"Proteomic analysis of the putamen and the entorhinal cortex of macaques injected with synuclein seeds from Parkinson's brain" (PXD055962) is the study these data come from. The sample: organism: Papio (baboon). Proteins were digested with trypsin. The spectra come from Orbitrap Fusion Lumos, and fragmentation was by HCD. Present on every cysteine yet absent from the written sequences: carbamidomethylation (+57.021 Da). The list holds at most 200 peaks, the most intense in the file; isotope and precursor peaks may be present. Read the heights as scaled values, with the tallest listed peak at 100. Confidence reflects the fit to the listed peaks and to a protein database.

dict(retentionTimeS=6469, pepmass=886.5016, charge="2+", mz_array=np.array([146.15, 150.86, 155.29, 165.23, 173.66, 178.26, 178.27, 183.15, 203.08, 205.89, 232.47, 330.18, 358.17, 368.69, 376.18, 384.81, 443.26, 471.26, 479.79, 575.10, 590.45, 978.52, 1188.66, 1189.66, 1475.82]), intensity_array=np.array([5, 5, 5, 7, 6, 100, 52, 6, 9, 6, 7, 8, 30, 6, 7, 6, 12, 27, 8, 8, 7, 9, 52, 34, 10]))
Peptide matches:
#1 (pyro)-QFVLIPIGSLSWTTVK | 90%
Modifications: cyclisation to pyroglutamate on the N-terminus
Calculated monoisotopic mass: 1770.9920 Da
Precursor mass error: -1.9 ppm
Cleavages seen: 4 of 15
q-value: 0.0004
From protein: NADH dehydrogenase [ubiquinone] 1 alpha subcomplex subunit 9, mitochondrial (NDUFA9, A0A096MT44)
Stretches of unproven order: Q1-V3, P6-I7, G8-K16
Peak annotations: a3 at 330.18, b3 at 358.17, a4 at 443.26, b4 at 471.26, y9 at 978.52, y11 at 1188.66, y11 isotope at 1189.66